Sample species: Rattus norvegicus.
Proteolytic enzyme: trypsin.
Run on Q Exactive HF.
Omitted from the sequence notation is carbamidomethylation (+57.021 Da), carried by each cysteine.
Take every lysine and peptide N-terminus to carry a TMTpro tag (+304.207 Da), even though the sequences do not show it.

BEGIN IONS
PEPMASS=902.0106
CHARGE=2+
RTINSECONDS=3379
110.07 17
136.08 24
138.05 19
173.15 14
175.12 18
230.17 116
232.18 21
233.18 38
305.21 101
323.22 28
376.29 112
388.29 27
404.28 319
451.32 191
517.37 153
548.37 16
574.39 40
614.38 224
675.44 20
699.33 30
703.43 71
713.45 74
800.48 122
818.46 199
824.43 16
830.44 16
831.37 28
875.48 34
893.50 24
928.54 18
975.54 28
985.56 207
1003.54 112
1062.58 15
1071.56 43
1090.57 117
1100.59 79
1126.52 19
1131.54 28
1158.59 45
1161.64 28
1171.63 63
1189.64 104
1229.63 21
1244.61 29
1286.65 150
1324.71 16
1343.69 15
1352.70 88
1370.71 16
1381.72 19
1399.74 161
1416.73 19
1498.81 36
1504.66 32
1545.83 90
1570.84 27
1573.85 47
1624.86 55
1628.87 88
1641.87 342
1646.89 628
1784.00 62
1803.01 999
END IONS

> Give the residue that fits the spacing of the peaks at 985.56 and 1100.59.
The step is 115.03; aspartate (D) has residue mass 115.03 and matches it.

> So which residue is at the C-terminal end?
Residue: lysine (K).

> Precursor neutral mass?
1802.007 Da. Working: subtract the proton mass 1.00728 from the m/z, then multiply by 2.

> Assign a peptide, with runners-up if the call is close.
VIGEDGQSVYK
Assignment confidence: very high
Alternative assignments: none in contention

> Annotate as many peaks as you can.
imm(Y) 136.08
cleaved tag 305.21
a1 376.29
b1 404.28
y1 451.32
b2 517.37
b3 574.39
y2 614.38
a4 675.44
b4 703.43
y3 713.45
y4 800.48
b5 818.46
b6 875.48
parent-NH3++ 893.50
y5 928.54
a7 975.54
y6 985.56
b7 1003.54
a8 1062.58
b8 1090.57
y7 1100.59
a9 1161.64
b9-H2O 1171.63
b9 1189.64
y8 1229.63
y9 1286.65
a10 1324.71
b10 1352.70
y10-H2O 1381.72
y10 1399.74
parent 1803.01